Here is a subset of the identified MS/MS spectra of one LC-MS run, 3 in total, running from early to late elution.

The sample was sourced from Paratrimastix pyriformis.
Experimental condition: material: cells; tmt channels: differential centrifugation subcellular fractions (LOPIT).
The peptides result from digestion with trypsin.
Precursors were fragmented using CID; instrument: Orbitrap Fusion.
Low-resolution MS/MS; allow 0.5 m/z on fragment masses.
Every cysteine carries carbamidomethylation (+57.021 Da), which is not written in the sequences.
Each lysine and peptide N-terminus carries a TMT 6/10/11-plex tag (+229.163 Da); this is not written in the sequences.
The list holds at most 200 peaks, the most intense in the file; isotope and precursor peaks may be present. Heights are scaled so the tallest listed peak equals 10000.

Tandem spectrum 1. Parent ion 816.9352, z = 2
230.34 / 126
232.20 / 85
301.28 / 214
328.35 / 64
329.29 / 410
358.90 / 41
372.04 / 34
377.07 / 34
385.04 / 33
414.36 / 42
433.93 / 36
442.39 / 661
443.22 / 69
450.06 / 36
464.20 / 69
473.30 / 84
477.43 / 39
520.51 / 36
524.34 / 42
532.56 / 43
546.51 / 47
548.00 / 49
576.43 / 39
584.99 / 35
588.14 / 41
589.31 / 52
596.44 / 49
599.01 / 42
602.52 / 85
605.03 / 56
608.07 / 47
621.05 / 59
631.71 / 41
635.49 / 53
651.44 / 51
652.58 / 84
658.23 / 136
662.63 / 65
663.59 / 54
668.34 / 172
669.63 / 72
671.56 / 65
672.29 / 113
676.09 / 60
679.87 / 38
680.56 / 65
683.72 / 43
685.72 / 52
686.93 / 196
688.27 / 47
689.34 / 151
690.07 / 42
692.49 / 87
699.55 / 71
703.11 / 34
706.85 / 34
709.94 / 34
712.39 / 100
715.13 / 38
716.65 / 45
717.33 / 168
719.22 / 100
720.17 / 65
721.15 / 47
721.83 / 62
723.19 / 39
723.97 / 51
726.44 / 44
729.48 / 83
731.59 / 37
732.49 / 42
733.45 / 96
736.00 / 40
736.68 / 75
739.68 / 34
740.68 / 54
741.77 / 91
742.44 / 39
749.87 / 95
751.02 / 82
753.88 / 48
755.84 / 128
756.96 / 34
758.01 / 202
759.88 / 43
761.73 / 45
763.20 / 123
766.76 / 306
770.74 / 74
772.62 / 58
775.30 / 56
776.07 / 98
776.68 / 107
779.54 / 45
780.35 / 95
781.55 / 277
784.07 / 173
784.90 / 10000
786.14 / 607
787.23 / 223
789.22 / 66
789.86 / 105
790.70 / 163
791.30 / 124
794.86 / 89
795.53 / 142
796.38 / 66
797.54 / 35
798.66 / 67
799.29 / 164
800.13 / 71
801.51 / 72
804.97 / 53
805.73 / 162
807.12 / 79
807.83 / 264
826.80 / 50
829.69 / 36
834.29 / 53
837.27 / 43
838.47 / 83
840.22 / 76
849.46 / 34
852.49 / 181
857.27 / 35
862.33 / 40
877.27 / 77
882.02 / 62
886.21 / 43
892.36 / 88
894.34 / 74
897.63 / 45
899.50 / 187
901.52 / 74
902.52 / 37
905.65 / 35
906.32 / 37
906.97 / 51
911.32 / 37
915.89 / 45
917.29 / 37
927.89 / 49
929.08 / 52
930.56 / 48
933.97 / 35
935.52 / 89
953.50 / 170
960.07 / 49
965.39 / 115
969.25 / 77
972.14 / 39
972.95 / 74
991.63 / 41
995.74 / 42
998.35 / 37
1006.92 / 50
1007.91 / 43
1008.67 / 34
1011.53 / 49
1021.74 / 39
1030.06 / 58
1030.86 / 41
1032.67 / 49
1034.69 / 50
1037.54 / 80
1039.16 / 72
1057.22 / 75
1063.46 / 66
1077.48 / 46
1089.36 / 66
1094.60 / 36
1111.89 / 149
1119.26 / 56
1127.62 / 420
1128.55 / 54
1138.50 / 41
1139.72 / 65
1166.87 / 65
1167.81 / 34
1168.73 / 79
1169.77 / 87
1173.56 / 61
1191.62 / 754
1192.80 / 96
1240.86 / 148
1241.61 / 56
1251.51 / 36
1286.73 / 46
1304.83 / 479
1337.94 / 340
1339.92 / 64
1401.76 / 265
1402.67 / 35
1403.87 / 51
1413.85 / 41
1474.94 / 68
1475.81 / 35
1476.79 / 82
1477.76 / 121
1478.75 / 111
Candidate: VLPEATLWM[Oxidation]DGR
How sure: 85%
Residues the ladder does not order: P3-D10, G11-R12
Fragment annotation: 301.28 [a1]; 329.29 [b1]; 442.39 [b2]; 443.22 [b2 M+1]; 807.83 [p-18^2+]; 1191.62 [y10]; 1192.80 [y10 M+1]; 1304.83 [y11]; 1401.76 [b10]; 1402.67 [b10 M+1]

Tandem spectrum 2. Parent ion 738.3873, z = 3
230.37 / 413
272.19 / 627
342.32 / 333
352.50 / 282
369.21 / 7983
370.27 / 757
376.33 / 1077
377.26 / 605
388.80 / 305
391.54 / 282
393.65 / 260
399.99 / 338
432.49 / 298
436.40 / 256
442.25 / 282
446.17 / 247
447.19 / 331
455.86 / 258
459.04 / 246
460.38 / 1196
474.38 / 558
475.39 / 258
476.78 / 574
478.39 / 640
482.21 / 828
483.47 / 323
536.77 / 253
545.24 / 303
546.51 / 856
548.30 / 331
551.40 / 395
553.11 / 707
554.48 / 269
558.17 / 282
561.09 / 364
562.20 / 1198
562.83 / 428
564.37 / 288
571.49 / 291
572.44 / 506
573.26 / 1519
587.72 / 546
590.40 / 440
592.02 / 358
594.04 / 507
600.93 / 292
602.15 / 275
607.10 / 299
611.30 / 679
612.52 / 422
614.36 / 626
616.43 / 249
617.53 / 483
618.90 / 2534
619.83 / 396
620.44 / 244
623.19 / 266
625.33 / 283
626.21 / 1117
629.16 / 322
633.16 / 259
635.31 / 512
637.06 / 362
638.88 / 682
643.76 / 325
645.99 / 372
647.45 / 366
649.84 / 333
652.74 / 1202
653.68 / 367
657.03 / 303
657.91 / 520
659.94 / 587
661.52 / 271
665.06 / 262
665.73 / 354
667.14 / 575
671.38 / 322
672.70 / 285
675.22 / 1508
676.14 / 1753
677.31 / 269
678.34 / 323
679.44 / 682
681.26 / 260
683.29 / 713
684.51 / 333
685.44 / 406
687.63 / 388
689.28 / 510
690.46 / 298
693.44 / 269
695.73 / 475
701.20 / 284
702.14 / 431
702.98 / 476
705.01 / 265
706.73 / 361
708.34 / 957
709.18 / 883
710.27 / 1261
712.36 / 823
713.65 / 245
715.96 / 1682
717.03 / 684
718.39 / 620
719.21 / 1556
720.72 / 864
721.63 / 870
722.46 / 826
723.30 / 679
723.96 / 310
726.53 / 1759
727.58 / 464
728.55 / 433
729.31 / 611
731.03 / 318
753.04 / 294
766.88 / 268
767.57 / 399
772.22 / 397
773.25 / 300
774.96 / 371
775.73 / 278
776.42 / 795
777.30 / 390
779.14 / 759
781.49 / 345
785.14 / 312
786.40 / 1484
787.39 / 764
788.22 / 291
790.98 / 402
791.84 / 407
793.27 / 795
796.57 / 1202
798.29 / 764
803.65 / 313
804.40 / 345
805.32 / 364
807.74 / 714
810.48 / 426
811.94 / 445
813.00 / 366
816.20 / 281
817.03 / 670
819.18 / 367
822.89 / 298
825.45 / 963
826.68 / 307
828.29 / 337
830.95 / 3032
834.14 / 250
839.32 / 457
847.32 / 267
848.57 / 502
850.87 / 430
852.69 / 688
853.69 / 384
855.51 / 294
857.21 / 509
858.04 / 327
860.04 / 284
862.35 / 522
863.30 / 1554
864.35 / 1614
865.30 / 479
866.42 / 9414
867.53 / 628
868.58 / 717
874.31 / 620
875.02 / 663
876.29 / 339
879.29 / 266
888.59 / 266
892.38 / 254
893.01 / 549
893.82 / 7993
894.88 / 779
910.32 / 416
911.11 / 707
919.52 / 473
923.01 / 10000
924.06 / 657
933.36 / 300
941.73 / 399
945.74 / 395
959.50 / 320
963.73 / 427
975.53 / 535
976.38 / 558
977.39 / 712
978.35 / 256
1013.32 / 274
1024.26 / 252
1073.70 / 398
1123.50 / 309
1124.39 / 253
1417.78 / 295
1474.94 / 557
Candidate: TEPPLGSDDYLGWAIPPR
How sure: 99%
Residues the ladder does not order: T1-E2, P3-L5, G6-Y10, G12-W13, P17-R18
Fragment annotation: 272.19 [y2]; 369.21 [y3]; 370.27 [y3 M+1]; 460.38 [b2]; 482.21 [y4]; 652.74 [b10^2+]; 721.63 [y6-18]; 767.57 [b5]; 796.57 [y7]; 830.95 [b13^2+]; 866.42 [b14^2+]; 923.01 [b15^2+]; 1417.78 [b11]

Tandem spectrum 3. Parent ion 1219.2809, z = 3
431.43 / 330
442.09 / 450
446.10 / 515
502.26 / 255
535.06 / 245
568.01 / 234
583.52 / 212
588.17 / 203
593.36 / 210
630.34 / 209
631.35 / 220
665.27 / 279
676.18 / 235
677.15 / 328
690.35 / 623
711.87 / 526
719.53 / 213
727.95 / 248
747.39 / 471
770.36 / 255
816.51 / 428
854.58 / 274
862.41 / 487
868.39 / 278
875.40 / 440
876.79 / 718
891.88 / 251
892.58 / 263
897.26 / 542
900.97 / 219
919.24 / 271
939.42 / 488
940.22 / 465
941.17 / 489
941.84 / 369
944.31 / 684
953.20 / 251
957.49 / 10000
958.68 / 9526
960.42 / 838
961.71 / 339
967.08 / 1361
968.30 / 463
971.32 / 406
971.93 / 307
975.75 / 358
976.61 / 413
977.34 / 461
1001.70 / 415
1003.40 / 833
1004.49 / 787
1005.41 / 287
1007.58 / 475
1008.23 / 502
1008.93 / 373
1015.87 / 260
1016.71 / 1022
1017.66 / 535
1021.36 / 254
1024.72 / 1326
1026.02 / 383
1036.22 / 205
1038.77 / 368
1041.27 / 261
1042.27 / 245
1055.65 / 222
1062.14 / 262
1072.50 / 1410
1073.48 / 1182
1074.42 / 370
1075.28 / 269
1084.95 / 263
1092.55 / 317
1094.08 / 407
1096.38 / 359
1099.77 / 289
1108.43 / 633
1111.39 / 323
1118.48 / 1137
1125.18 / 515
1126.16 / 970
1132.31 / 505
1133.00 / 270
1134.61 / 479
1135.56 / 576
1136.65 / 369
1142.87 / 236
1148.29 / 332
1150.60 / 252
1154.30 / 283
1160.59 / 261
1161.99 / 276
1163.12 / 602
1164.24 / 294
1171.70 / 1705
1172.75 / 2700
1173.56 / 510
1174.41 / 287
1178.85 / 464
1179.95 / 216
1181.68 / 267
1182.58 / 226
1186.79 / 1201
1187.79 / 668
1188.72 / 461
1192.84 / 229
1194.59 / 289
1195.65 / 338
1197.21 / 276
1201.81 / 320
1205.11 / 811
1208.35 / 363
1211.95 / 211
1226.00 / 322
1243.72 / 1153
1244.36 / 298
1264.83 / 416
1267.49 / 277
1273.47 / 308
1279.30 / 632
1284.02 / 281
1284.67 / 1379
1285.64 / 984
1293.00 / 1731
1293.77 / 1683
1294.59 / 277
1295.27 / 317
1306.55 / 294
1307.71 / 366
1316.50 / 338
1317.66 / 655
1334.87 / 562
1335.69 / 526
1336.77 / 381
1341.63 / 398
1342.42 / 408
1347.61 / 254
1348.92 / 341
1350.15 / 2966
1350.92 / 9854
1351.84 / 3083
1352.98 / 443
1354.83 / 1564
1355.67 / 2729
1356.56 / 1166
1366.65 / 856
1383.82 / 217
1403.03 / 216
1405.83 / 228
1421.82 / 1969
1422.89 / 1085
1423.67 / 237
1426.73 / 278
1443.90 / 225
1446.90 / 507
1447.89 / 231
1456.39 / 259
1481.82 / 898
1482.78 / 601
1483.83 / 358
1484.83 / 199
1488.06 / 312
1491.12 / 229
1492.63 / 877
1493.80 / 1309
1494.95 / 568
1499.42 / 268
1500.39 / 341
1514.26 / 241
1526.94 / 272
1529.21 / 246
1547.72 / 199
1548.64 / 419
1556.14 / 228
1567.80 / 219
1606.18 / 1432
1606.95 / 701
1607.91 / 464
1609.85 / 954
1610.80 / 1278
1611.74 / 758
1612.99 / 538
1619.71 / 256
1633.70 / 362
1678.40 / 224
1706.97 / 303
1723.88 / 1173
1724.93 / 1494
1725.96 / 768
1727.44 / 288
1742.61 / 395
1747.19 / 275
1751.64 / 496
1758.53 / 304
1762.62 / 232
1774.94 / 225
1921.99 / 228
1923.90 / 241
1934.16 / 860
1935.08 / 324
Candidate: ESPFGQQMSIFGANPTEIAHLVDPLANQVCR
How sure: 99%
Residues the ladder does not order: E1-S2, P3-F4, G5-Q6, Q7-M8, S9-F11, G12-A13, P15-T16, E17-A19, P24-R31
Fragment annotation: 690.35 [b4]; 875.40 [b6]; 957.49 [y8]; 967.08 [y17^2+]; 1072.50 [y9]; 1073.48 [y9 M+1]; 1118.48 [b19^2+]; 1134.61 [b8]; 1171.70 [y10]; 1186.79 [b20^2+]; 1284.67 [y11]; 1285.64 [y11 M+1]; 1293.00 [b22^2+]; 1350.15 [b23^2+]; 1421.82 [y12]; 1422.89 [y12 M+1]; 1481.82 [b11]; 1482.78 [b11 M+1]; 1606.18 [y29^2+]; 1609.85 [b13]; 1723.88 [b14]; 1724.93 [b14 M+1]; 1921.99 [b16]